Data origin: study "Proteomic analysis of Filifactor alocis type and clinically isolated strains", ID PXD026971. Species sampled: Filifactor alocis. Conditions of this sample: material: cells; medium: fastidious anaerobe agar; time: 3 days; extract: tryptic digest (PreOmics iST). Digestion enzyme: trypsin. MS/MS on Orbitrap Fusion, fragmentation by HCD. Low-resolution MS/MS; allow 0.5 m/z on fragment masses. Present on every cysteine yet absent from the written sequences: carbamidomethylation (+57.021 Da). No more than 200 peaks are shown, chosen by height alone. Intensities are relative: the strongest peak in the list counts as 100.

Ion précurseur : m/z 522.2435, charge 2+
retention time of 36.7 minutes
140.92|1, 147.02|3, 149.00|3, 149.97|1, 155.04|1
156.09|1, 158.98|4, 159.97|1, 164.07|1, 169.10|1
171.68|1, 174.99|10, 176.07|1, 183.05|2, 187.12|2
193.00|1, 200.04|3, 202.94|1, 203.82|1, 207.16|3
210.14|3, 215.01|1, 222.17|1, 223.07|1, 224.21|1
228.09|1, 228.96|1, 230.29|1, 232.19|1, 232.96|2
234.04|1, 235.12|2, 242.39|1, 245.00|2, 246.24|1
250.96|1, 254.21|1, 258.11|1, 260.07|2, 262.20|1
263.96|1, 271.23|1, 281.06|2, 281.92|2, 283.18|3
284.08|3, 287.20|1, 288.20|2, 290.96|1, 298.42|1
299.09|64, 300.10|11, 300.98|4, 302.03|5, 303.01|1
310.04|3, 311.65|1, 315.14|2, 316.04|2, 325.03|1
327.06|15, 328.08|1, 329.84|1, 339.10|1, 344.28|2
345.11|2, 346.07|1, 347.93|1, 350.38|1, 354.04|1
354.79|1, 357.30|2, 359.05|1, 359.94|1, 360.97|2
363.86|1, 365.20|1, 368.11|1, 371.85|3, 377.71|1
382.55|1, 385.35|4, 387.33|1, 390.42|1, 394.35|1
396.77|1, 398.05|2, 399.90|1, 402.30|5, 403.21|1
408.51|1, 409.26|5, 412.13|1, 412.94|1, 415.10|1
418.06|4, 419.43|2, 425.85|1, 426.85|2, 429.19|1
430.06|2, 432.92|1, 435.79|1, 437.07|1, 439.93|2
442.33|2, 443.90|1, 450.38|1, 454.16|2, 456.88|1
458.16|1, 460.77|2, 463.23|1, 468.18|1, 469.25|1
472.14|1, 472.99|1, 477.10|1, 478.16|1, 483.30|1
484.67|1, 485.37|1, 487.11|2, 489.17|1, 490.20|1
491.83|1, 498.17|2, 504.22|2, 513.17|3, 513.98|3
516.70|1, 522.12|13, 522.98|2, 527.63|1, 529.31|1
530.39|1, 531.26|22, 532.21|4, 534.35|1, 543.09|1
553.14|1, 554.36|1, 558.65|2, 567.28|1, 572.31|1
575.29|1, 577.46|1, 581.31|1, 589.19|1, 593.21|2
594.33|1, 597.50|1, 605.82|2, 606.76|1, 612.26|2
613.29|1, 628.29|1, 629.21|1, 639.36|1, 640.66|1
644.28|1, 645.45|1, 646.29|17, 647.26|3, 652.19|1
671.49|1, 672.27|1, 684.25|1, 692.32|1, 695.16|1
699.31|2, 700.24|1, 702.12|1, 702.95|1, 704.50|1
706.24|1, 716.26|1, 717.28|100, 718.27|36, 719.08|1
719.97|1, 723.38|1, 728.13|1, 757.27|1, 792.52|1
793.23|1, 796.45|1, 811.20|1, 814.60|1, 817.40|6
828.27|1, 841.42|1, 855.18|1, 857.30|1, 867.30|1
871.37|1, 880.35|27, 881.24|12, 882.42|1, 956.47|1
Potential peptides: {"YYADENIR": 0.99}
Modified residues: none; Mass error: +0.5 ppm; Matched intensity: 56%; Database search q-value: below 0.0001; From protein: ATP synthase subunit delta (atpH, D6GTQ7); Protein positions: 100-107; Taxon: Filifactor alocis; Residues the ladder does not order: none
Peak assignments: 174.99 y1 | 288.20 y2 | 402.30 y3 | 531.26 y4 | 646.29 y5 | 717.28 y6 | 880.35 y7 | 327.06 b2 | 699.31 y6-H2O | 310.04 b2-NH3 | 299.09 a2 | 403.21 y3 13C | 532.21 y4 13C | 647.26 y5 13C | 700.24 y6-H2O 13C | 718.27 y6 13C | 881.24 y7 13C